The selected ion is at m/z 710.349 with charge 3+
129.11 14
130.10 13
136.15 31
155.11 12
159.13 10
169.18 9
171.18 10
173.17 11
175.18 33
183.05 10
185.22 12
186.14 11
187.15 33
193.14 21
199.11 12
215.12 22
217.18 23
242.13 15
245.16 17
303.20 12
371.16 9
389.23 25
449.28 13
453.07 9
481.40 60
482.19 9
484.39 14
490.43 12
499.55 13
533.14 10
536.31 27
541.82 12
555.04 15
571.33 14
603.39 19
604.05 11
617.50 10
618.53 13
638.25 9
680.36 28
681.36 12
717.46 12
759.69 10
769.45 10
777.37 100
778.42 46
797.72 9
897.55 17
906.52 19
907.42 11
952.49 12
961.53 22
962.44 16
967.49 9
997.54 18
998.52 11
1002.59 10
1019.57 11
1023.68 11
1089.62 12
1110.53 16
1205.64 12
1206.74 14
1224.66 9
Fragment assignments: 175.18 = y1; 536.31 = y4; 680.36 = y6; 777.37 = y7; 389.23 = y7++; 906.52 = y8; 1019.57 = y9; 769.45 = b7; 997.54 = b9; 499.55 = b9++; 1110.53 = b10; 171.18 = b2-H2O; 490.43 = b9-H2O++; 1205.64 = b11-H2O; 603.39 = b11-H2O++; 797.72 = b15++ or y14-NH3++; 136.15 = immonium Y; 681.36 = y6 isotope; 778.42 = y7 isotope; 907.42 = y8 isotope; 998.52 = b9 isotope
Proposed peptide: MGQSDIHVELLEPGSPTYR
Chance of being right: 0.99
Also possible: nothing close
Modifications: none
Molecular formula: C92H145N25O31S
From protein: L-threonine dehydratase (ilvA, I7FDH8)
Location: 409-427
Precursor neutral mass: 2128.025 Da
Stretches of unproven order: M1-H7, V8-E9, G14-S15, P16-Y18

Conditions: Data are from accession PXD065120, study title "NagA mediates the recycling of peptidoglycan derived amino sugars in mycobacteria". Sample from Mycolicibacterium smegmatis. Sample details: material: whole cells; medium: Middlebrook 7H9; time: mid-exponential phase (OD600 0.8); genotype: wild type. The peptides come from proteins digested with trypsin. Which instrument? Orbitrap Fusion. The fragment scans are low resolution (about ±0.5 m/z).